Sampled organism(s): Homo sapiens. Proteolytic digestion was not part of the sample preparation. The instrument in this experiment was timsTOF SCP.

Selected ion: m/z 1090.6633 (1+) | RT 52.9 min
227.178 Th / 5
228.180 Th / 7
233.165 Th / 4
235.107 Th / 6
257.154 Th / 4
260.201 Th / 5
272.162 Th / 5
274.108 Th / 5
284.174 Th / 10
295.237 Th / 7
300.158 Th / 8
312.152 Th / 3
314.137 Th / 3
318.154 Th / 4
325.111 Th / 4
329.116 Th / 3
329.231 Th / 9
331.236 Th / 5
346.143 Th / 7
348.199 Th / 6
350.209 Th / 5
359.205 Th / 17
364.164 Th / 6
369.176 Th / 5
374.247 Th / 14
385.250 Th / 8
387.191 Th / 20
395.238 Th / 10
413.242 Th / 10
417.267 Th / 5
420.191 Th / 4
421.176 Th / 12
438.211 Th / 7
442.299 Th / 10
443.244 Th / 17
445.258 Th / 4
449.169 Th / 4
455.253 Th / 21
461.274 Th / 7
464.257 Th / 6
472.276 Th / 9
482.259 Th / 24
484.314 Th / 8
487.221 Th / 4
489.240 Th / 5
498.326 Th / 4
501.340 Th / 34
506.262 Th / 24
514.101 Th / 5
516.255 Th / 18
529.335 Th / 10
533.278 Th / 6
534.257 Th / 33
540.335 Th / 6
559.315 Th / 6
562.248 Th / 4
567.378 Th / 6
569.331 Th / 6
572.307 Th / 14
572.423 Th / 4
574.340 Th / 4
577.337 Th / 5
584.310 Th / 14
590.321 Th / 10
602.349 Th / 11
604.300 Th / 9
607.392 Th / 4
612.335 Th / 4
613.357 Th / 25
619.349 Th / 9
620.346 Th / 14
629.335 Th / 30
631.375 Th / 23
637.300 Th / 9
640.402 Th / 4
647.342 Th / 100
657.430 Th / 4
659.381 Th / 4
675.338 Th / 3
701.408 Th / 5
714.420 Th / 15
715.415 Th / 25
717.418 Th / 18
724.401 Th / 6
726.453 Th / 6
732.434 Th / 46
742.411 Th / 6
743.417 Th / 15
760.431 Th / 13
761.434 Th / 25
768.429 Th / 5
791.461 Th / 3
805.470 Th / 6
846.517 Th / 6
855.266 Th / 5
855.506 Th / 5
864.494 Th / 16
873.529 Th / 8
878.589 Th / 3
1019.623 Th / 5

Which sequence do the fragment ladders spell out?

The precursor at m/z 1090.6633, charge 1+, has a neutral mass of 1089.656 Da.

y series, reading in from the C-terminus, initial value water plus a proton (19.018):
y? 331.236: +312.218 = perhaps R + R
y? 501.340: +170.104 = tentatively A + V, or G + L/I, order unknown
y? 717.418: +216.078 = tentatively C + L/I, or D + T, or E + S, order unknown
y? 864.494: +147.076 = F
The gap from the last y ion to the whole peptide (MH+) is 226.17, which corresponds to perhaps L/I + L/I

The b series is read from the N-terminus and starts from a proton (1.007):
b2 227.178: +226.171 = perhaps L/I + L/I
b3 374.247: +147.069 = F
b4 461.274: +87.027 = S
b5 590.321: +129.047 = E
b6 647.342: +57.021 = G
b7 760.431: +113.089 = L/I
b8 873.529: +113.098 = L/I
Last b ion to whole peptide (MH+, less water): 199.12 = tentatively A + K, order unknown

Partial sequence: [226.171]FSEGLL[199.12]. L = Leu or Ile.

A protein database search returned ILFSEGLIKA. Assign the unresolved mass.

The gap of 226.171 is IL, calculated 226.168.
The gap of 199.12 is KA, calculated 199.132.
The whole peptide comes to 1089.643 Da, against 1089.656 measured.

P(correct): 99%
Peaks accounted for: {"y3": 331.236, "y5": 501.340, "y7": 717.418, "y8": 864.494, "b2": 227.178, "b3": 374.247, "b4": 461.274, "b5": 590.321, "b6": 647.342, "b7": 760.431, "b8": 873.529, "y5-NH3": 484.314, "y6-NH3": 613.357, "b5-H2O": 572.307, "b6-H2O": 629.335, "b7-H2O": 742.411, "b8-H2O": 855.506, "a6": 619.349, "a7": 732.434, "int SEG": 274.108, "int EGL": 300.158, "int LFS": 348.199, "int SEGL": 387.191, "int EGLI": 413.242, "int FSEG": 421.176}